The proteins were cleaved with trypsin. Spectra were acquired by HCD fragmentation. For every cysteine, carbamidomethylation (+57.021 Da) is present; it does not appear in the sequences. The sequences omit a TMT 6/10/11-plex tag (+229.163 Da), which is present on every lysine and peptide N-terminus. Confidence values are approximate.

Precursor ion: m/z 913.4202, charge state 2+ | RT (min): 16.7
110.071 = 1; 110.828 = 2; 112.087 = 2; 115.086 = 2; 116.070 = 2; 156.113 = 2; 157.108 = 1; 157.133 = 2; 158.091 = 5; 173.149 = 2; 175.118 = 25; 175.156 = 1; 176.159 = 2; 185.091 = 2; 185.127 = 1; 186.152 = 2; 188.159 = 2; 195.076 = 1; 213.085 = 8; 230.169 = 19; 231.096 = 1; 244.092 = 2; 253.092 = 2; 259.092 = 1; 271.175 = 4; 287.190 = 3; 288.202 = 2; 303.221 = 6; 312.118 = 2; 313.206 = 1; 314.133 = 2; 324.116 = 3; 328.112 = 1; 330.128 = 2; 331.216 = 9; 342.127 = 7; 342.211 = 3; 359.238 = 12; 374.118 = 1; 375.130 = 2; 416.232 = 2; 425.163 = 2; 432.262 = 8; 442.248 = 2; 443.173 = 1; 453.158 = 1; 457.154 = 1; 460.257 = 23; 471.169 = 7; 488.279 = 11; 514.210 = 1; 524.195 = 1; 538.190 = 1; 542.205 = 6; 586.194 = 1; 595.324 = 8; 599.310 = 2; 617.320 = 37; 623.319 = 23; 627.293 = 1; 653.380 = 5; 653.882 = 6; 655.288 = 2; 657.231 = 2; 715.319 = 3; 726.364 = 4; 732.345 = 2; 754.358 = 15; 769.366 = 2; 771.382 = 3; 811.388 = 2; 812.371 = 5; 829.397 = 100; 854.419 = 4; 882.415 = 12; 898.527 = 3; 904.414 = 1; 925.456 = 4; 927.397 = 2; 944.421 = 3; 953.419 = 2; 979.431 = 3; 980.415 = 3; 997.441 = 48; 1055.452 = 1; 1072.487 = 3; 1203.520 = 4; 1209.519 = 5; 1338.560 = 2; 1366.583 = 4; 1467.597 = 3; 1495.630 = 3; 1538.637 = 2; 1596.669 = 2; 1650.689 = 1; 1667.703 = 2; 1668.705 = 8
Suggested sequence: TEYMQDPDEEALR
Estimated confidence: very high, 99%
Molecular formula: C74[13C]4H121N18[15N]O29S | Precursor mass error: -7.9 ppm | Matched intensity: 86% | Bonds covered: 12 of 12 | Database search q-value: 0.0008 | Peptide ends: one end was not made by the enzyme
Explained peaks:
- 829.40: y7
- 997.44: b6
- 617.32: y5
- 175.12: y1
- 623.32: b3
- 460.26: b2
- 230.17: intact tag
- 754.36: b4
- 882.42: b5
- 359.24: y3
- 488.28: y4
- 331.22: b1
- 595.32: a3
- 213.09: internal DP
- 432.26: a2
- 342.13: internal PDE
- 471.17: internal PDEE
- 303.22: a1
- 542.21: internal PDEEA
- 1209.52: b8
- 812.37: y7-NH3
- 158.09: y1-NH3
- 854.42: a5
- 1366.58: y11
- 271.18: y2-NH3
- 726.36: a4
- 1203.52: y10
- 1072.49: y9
- 342.21: y3-NH3
- 944.42: y8
- 1495.63: y12
- 1467.60: b10
- 715.32: y6-NH3
- 324.12: internal PDE-H2O
- 979.43: b6-H2O
- 980.42: b6-NH3
- 599.31: y5-H2O
- 1338.56: b9
- 288.20: y2
- 811.39: y7-H2O
- 157.13: internal AL-CO
- 330.13: internal EEA
- 244.09: internal QD
- 1538.64: b11
- 112.09: Imm-R-NH3
- 927.40: y8-NH3
- 655.29: internal PDEEAL
- 185.09: internal DP-CO
- 732.35: y6
- 312.12: internal EEA-H2O
- 442.25: b2-H2O
- 375.13: internal MQD
- 185.13: internal AL
- 457.15: internal DPDE
- 1055.45: y9-NH3
- 374.12: internal DEE
- 259.09: internal EE
- 328.11: internal DPD
- 157.11: y1-H2O
- 231.10: internal EE-CO
- 904.41: parent-H2O++
- 538.19: internal YMQD